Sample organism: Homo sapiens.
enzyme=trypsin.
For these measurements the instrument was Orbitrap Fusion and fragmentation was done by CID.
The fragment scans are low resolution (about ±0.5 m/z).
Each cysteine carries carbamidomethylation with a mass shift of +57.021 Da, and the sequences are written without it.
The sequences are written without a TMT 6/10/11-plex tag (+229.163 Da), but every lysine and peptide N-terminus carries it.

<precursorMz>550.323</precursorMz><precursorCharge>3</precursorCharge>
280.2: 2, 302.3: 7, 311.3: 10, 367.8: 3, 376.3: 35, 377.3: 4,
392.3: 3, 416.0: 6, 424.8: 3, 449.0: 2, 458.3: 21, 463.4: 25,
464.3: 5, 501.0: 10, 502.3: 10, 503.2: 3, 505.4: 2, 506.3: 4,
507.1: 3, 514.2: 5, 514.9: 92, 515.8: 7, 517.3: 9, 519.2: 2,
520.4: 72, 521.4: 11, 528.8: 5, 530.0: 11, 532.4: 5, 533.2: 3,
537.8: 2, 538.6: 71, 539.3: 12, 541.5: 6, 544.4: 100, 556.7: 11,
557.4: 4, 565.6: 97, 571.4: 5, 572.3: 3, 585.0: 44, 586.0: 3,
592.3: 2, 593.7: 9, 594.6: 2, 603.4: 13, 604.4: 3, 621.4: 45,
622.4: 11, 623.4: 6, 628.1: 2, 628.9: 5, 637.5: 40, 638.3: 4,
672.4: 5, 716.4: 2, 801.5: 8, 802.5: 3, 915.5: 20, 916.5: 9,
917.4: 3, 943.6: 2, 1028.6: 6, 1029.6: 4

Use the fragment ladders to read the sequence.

Precursor (3+) at m/z 550.323: neutral mass 1647.947 Da.

y ladder from the C-terminus, baseline water + proton = 19.018:
y1 376.3: +357.3 = K(+229.16)
y2 463.4: +87.1 = S
y3 520.4: +57.0 = G
y4 621.4: +101.0 = T
Intact peptide (MH+) less the final y ion: 1027.6 = a gap, not read here

b series read N-terminus first; origin at a proton (1.007):
b2 458.3: +457.3 = a gap that could be D + L/I, or E + V, or M + P, or N + N, after taking off the terminal +229.16
b3 571.4: +113.1 = L/I
b4 672.4: +101.0 = T
b5 801.5: +129.1 = E
b6 915.5: +114.0 = N
b7 1028.6: +113.1 = L/I

Partial sequence: (457.3 Da)LTENLTGSK. L stands for leucine or isoleucine, which have the same mass.

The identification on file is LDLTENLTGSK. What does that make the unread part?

457.3 = [+229.1629]-LD (calculated 457.274)
Total: 1647.945 Da calculated, 1647.947 Da from the precursor.

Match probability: 99%
Annotated peaks: 376.3 -> y1, 463.4 -> y2, 520.4 -> y3, 621.4 -> y4, 311.3 -> y4++, 367.8 -> y5++, 424.8 -> y6++, 458.3 -> b2, 571.4 -> b3, 672.4 -> b4, 801.5 -> b5, 915.5 -> b6, 1028.6 -> b7, 514.9 -> b7++, 565.6 -> b8++, 593.7 -> b9++, 637.5 -> b10++, 502.3 -> y3-H2O, 603.4 -> y4-H2O, 716.4 -> y5-H2O, 585.0 -> b9-H2O++, 544.4 -> p-H2O+++, 377.3 -> y1 iso1, 464.3 -> y2 iso1, 503.2 -> y3-H2O iso1, 521.4 -> y3 iso1, 622.4 -> y4 iso1, 802.5 -> b5 iso1, 916.5 -> b6 iso1, 1029.6 -> b7 iso1